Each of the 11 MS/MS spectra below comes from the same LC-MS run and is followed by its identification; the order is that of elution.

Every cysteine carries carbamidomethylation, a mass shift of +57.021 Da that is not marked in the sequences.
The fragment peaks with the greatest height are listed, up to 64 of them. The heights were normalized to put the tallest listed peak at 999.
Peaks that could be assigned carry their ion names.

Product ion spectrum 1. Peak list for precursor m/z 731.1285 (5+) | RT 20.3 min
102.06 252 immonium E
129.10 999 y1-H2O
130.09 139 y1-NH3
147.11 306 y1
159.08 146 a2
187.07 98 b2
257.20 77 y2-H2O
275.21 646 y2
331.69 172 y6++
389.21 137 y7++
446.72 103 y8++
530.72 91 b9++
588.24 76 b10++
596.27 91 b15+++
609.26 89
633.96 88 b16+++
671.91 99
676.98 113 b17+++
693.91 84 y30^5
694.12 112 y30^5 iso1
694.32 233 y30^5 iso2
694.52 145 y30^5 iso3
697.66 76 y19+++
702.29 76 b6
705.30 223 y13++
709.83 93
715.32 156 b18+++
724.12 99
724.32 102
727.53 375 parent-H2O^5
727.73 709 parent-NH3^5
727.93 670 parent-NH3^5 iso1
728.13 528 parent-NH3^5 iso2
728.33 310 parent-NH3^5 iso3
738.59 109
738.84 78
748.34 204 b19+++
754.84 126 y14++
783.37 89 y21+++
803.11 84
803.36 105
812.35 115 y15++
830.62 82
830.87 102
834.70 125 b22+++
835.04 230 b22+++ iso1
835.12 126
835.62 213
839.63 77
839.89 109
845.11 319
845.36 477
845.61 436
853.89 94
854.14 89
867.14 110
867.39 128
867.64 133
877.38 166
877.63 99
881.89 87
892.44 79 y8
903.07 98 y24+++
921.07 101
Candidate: GEKEEEDKDDEEKPKIEDVGSDEEDDSGKDKK
Certainty: 99%
Chemical formula: C147H235N39O69
Precursor mass error: -0.5 ppm
Species: Homo sapiens
Neutral mass: 3650.606 Da

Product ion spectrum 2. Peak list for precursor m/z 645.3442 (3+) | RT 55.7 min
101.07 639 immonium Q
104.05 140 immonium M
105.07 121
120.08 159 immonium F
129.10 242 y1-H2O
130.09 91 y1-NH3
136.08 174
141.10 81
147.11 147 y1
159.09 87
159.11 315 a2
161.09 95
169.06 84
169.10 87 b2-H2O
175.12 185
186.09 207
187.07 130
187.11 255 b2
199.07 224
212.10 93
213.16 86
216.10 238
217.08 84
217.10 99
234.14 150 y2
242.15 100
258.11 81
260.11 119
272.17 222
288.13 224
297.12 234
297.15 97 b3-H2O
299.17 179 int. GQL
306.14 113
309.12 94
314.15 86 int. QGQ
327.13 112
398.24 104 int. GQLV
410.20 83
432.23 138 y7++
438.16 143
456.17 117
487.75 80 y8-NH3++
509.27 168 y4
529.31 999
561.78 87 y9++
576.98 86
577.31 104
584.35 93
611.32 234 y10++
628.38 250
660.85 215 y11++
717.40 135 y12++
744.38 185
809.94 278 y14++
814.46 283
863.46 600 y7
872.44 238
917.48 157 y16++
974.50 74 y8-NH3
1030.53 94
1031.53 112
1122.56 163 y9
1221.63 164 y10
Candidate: VSQGQLVVMQPEKFQSK isolated at M+1
Certainty: 90%
Chemical formula: C85H141N23O26S
Species: Homo sapiens
Neutral mass: 1933.011 Da (M+1 peak)
Likely interfering peptide: EGASEWVPVSAR/2 at m/z 644.32, with y1 175.12, b2 187.07, b3 258.11, y5 529.31, y6 628.38, y7 814.46, y9 1030.53

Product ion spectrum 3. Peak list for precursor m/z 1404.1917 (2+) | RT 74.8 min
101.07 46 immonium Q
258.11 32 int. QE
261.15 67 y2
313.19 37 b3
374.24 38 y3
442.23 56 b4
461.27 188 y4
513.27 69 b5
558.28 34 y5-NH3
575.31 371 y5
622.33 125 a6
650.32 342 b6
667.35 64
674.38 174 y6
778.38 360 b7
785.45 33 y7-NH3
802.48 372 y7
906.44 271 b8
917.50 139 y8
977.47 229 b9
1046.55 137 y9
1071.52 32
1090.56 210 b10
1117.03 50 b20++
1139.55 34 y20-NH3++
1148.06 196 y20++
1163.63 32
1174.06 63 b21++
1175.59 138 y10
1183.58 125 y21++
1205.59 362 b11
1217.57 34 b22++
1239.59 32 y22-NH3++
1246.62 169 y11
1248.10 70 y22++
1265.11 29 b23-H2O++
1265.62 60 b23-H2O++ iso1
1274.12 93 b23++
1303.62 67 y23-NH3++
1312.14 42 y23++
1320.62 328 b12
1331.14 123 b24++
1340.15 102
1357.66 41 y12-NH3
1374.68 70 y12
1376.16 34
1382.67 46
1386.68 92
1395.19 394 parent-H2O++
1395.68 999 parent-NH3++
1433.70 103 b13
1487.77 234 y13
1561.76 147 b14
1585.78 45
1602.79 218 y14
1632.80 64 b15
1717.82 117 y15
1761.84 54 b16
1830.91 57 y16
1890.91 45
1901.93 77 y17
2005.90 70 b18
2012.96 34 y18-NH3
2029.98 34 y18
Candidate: ALQEAHQQALDDLQAEEDKVNSLNK
Certainty: 99%
Chemical formula: C117H191N35O45
Precursor mass error: -1.6 ppm
Species: Homo sapiens
Neutral mass: 2806.369 Da

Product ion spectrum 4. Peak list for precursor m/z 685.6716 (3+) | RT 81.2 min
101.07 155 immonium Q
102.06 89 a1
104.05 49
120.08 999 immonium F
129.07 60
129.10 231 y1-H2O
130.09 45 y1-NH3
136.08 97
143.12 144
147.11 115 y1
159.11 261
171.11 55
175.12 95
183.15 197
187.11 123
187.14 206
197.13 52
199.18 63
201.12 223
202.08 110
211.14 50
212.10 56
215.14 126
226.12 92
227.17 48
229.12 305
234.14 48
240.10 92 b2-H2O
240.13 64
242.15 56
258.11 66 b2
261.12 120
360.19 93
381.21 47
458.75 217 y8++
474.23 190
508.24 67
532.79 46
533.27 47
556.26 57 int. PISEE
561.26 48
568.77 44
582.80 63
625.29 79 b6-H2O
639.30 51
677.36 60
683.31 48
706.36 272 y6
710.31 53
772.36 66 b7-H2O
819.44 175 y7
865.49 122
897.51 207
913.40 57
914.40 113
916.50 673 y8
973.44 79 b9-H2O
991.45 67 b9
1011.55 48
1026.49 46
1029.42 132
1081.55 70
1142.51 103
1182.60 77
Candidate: EQKEGAFSNFPISEETIK isolated at M+1
Certainty: 90%
Chemical formula: C91H140N22O32
Neutral mass: 2053.993 Da (M+1 peak)

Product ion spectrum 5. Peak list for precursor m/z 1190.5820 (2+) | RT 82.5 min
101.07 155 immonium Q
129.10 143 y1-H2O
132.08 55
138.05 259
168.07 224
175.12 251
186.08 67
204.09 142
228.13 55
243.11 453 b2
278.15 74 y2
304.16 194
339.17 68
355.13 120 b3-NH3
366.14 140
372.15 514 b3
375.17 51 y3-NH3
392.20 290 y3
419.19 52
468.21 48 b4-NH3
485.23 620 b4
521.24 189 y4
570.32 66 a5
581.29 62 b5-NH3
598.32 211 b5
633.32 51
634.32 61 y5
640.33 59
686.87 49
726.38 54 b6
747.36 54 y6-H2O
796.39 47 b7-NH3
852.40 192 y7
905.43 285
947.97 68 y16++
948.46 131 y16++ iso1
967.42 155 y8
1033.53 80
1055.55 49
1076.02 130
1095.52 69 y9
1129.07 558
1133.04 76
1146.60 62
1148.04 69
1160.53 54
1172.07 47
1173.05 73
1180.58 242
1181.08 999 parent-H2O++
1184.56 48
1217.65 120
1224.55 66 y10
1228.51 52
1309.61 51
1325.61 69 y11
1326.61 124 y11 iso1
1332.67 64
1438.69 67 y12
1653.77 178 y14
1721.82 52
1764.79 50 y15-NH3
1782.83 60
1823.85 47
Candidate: NQELLQSQLTEKDSMIENMK isolated at M+1
Certainty: 90%
Chemical formula: C98H167N27O37S2
Species: Homo sapiens
Neutral mass: 2379.149 Da (M+1 peak)

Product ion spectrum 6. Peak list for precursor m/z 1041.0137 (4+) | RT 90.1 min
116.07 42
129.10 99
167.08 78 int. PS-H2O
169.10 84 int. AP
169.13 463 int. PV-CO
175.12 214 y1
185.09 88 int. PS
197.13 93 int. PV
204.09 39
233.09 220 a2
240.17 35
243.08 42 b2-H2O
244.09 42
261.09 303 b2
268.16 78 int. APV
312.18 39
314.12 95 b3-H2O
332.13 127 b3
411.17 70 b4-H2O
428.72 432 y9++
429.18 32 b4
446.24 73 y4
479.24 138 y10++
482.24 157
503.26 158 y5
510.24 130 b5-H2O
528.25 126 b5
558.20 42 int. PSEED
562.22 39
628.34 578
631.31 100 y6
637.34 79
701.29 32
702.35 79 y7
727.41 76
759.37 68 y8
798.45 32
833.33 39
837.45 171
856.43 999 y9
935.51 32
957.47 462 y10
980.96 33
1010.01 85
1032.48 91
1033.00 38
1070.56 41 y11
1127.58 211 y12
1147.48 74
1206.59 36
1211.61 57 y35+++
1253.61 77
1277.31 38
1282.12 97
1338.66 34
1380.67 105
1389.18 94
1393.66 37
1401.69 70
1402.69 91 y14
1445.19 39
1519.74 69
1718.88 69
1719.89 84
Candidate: EMAPVPGTTTTTTSVKKEELVPSEEDFQGITPGAQGPSSR isolated at M+1
Certainty: 90%
Chemical formula: C177H287N47O66S
Species: Homo sapiens
Neutral mass: 4160.026 Da (M+1 peak)

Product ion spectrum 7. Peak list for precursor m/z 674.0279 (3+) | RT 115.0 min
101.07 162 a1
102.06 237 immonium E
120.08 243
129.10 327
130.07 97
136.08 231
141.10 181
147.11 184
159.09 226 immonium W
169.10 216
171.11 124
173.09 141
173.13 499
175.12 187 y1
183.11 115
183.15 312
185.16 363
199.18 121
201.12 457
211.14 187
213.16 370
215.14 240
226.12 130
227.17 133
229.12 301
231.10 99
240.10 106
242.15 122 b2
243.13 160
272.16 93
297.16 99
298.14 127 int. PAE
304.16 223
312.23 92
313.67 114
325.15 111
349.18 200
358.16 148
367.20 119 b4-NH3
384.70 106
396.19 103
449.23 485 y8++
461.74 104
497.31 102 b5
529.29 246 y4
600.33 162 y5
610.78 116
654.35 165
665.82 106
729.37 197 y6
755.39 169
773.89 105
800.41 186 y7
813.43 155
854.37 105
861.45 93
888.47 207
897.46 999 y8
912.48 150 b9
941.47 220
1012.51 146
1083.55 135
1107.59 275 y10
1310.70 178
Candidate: QLAALGQTEPLPAEAPWAR isolated at M+1
Certainty: 90%
Chemical formula: C91H143N25O27
Species: Homo sapiens
Neutral mass: 2019.062 Da (M+1 peak)

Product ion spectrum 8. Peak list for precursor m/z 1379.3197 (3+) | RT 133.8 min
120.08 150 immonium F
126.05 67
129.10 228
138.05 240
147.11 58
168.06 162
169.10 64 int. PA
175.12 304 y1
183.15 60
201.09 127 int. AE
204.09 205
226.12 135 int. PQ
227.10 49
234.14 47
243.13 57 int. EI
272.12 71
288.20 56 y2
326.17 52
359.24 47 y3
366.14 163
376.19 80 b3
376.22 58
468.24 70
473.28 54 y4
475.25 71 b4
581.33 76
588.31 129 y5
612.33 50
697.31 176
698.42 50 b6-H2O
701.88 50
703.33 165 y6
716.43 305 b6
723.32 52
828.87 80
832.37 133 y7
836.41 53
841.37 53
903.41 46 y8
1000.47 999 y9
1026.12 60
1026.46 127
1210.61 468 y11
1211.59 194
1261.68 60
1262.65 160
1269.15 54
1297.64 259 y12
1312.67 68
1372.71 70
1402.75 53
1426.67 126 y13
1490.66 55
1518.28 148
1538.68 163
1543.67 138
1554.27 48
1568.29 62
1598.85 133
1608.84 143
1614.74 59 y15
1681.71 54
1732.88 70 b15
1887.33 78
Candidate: EVFVKIPQDSIAEIYNQCEEQGMESPLPAEDDNAIR isolated at M+1
Certainty: 85%
Lower-ranked matches: none of these (15%)
Chemical formula: C177H276N46O64S2
Species: Homo sapiens
Neutral mass: 4134.937 Da (M+1 peak)

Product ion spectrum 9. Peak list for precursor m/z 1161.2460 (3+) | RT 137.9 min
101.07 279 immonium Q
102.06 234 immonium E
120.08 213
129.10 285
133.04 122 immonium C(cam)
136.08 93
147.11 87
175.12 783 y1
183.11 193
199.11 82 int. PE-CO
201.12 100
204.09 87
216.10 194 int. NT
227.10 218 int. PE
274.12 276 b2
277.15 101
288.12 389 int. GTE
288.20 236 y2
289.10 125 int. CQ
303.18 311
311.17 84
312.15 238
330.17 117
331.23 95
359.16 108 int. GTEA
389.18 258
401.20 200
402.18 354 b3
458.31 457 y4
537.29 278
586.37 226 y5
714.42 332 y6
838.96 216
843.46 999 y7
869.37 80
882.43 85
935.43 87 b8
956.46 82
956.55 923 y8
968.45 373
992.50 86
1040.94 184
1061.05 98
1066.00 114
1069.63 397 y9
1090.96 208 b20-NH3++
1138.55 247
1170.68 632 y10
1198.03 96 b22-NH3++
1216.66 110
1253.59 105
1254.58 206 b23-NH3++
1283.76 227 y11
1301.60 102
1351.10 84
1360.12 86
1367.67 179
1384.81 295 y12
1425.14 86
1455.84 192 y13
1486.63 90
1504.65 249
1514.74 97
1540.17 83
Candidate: LCQPEGIHICDGTEAENTATLTLLEQQGLIR isolated at M+1
Certainty: 90%
Chemical formula: C146H242N42O52S2
Species: Homo sapiens
Neutral mass: 3480.716 Da (M+1 peak)

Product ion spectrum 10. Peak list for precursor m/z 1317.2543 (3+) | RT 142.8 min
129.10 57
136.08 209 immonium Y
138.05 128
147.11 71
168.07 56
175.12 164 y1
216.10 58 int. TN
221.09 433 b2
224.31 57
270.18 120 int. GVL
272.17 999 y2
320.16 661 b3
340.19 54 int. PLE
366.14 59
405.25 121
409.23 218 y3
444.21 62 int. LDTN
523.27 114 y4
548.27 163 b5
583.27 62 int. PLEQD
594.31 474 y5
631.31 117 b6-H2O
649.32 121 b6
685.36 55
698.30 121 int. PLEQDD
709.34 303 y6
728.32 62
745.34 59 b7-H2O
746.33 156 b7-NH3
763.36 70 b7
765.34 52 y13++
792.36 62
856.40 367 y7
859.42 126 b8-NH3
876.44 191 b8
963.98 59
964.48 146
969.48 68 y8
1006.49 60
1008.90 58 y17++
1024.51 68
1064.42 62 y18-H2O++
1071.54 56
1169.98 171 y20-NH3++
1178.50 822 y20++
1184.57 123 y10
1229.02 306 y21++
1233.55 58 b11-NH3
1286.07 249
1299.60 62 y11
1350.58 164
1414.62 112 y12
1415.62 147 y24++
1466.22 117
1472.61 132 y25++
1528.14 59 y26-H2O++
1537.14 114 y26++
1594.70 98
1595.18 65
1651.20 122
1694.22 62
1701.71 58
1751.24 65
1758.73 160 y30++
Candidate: YGVLDTNIENMELTPLEQDDEDDDNTLFDANHPR isolated at M+1
Certainty: 90%
Chemical formula: C166H250N44O66S
Species: Homo sapiens
Neutral mass: 3948.741 Da (M+1 peak)

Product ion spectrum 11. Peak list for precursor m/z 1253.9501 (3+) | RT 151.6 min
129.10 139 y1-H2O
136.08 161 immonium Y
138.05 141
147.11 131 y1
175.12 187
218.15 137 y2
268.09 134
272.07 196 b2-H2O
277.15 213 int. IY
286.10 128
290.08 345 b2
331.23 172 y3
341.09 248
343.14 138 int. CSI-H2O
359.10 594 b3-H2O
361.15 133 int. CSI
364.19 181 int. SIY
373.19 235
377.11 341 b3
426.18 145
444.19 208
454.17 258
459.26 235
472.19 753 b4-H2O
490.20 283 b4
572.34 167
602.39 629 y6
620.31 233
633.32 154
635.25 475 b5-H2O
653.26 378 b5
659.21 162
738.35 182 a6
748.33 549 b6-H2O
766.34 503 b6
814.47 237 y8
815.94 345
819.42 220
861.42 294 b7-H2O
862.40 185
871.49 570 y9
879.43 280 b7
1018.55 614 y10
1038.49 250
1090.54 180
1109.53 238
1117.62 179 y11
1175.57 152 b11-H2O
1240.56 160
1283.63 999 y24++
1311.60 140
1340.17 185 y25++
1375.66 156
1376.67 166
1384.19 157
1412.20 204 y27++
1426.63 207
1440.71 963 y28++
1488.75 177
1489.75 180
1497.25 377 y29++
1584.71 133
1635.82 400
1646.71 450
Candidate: ECSIYLIGGSIPEEDAGKLYNTCAVFGPDGTLLAK isolated at M+1
Certainty: 90%
Chemical formula: C166H260N40O55S2
Species: Homo sapiens
Neutral mass: 3758.828 Da (M+1 peak)

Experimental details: This sample is of Homo sapiens origin. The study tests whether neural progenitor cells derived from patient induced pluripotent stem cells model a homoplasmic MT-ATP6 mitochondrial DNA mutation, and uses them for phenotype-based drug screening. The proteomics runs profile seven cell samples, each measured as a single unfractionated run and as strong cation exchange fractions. Experimental condition: method: strong cation exchange fractionation; extract: strong cation exchange peptide fraction; fraction: SCX fraction 4. Proteins were proteolysed with trypsin. Fragmentation type: HCD.